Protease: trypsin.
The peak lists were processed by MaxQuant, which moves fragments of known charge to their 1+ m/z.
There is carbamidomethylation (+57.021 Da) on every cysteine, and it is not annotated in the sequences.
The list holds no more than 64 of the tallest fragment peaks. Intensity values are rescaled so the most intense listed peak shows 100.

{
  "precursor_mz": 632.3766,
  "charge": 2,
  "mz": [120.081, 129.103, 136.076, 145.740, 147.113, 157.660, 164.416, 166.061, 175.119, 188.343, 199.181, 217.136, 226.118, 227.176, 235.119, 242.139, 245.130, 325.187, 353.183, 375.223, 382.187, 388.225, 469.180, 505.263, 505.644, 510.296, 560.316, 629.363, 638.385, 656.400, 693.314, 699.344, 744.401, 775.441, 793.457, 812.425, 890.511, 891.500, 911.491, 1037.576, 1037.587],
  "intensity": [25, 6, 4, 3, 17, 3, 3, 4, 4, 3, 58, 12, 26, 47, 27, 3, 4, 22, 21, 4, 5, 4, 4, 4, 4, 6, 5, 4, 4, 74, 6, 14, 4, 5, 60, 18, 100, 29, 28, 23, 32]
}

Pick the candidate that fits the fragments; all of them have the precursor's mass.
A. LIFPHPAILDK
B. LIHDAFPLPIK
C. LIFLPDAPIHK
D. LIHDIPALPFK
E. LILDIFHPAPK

Final answer: A, LIFPHPAILDK.

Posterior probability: 99%
Labelled peaks:
imm(F): 120.08
y1-H2O: 129.10
y1: 147.11
a2: 199.18
internal-FP-CO: 217.14
b2: 227.18
internal-PH: 235.12
internal-FP: 245.13
y3: 375.22
internal-FPH: 382.19
y7-H2O^2+: 388.23
internal-PAILD: 510.30
y6-H2O: 638.39
y6: 656.40
y7-H2O: 775.44
y7: 793.46
y8: 890.51
y9: 1037.58